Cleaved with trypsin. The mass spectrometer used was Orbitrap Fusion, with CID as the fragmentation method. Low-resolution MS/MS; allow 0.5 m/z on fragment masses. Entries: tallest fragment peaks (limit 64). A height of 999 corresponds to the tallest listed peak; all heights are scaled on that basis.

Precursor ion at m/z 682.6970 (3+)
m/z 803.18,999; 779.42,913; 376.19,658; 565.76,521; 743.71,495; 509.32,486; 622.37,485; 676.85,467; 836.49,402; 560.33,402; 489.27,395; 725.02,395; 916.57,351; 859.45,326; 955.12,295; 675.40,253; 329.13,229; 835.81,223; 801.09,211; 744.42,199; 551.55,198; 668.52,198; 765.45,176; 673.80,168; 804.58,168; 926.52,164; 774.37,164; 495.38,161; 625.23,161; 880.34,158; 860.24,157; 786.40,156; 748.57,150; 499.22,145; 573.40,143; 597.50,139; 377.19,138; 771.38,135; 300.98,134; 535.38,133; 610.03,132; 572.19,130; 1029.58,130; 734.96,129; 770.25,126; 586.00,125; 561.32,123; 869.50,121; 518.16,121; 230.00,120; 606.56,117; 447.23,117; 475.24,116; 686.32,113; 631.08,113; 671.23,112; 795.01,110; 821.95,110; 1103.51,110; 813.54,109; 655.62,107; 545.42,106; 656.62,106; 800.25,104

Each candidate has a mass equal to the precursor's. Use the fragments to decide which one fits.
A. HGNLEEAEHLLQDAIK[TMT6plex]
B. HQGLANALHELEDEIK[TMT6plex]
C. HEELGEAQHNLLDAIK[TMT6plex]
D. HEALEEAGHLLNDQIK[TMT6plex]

Answer: A, HGNLEEAEHLLQDAIK[TMT6plex]. Matched ions (b and y): 20 for A, 6 for B, 13 for C and 5 for D.

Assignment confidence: 0.99
Peak labels: 376.19 (y1) | 377.19 (y1 iso1) | 489.27 (y2) | 509.32 (b9++) | 560.33 (y3) | 561.32 (y3 iso1) | 565.76 (b10++) | 622.37 (b11++) | 675.40 (y4) | 676.85 (parent-H2O+++) | 686.32 (b12++) | 734.96 (b13-H2O++) | 743.71 (b13++) | 748.57 (y11++) | 779.42 (b14++) | 786.40 (y5-NH3) | 835.81 (b15++) | 869.50 (y13++) | 880.34 (b8) | 916.57 (y6) | 926.52 (y14++) | 955.12 (y15++) | 1029.58 (y7)